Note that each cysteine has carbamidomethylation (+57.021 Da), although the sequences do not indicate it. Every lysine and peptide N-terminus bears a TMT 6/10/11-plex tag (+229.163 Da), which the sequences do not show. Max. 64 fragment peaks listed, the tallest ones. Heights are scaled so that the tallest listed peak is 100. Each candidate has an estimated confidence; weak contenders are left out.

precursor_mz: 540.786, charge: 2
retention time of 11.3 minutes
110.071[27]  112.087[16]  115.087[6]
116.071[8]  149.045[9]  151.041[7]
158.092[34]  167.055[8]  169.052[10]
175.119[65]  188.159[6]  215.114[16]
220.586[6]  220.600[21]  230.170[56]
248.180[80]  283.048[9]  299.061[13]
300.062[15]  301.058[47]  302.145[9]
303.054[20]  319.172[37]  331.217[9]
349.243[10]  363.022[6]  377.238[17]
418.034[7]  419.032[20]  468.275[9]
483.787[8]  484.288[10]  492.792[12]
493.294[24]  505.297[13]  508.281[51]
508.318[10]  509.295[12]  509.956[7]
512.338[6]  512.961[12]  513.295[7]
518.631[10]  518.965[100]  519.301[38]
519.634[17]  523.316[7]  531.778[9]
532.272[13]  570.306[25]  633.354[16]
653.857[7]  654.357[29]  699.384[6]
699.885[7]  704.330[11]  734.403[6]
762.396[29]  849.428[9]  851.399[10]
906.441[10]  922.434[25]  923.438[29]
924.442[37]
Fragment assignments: 175.119 [y1], 319.172 [y3], 704.330 [y6], 377.238 [b1], 505.297 [b2], 633.354 [b3], 762.396 [b4], 849.428 [b5], 906.441 [b6], 158.092 [y1-NH3], 215.114 [y2-NH3], 302.145 [y3-NH3], 349.243 [a1], 734.403 [a4], 531.778 [precursor-H2O++], 532.272 [precursor-NH3++], 112.087 [Imm-R-NH3], 230.170 [cleaved tag]
Assignment: FQQESGR
P(correct): 99%
Lower-ranked matches: none in contention
Modified residues: only the fixed ones; Elemental formula: C43[13C]4H74N13[15N]O15; Monoisotopic mass: 1079.5563 Da; Share of listed intensity explained: 31%; Backbone bonds with an ion: 6 of 6; Measured neutral mass: 1079.557 Da; Order not fixed by the main ion series: none

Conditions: Taxon: Oceanidesulfovibrio marinus. Sample details: run type: fraction series; strain: CS1; material: cells. The peptides result from digestion with trypsin. Fragmentation was carried out by HCD, with Q Exactive Plus as the instrument.